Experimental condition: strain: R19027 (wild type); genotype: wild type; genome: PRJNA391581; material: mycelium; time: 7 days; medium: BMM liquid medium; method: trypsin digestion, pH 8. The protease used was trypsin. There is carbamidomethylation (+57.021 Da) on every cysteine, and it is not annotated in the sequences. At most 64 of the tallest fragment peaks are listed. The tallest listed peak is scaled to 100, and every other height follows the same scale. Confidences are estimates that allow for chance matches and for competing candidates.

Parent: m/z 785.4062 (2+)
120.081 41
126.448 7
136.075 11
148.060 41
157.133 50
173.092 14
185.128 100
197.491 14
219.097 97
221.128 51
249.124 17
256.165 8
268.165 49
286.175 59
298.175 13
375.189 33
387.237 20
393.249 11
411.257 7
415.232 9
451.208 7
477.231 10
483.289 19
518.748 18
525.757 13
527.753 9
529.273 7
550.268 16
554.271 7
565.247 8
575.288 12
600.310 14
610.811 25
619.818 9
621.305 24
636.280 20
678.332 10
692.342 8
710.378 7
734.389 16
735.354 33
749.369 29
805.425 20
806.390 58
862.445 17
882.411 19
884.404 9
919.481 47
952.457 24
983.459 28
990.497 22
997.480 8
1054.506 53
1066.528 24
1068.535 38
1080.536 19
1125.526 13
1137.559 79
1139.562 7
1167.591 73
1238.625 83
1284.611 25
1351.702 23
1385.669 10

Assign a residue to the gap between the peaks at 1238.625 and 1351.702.
The two peaks differ by 113.077; this matches leucine or isoleucine (L/I), residue mass 113.084.

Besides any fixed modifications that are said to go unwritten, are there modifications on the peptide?
No, none.

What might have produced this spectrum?
LATFGGAGGQHAVAIAE [confident]

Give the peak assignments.
185.128	b2
219.097	y2
1238.625	b14
1137.559	y13
1167.591	b13
286.175	b3
221.128	TF-CO internal
157.133	a2
268.165	b3-H2O
120.081	imm(F)
148.060	y1
1068.535	b12
610.811	b14-H2O++
1284.611	y14
1351.702	b15
1080.536	y12
249.124	TF internal
173.092	AT internal
600.310	b7-H2O
525.757	b12-H2O++
575.288	b13-H2O++
1385.669	y15
415.232	b4-H2O
619.818	b14++
997.480	b11
256.165	AIA internal
529.273	b6-H2O
710.378	y7

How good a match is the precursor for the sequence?
Against the calculated m/z of 785.4046, the error is +2.0 ppm.

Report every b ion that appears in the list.
b2, b3, b11, b12, b13, b14 and b15.

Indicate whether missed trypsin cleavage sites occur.
Count: 0.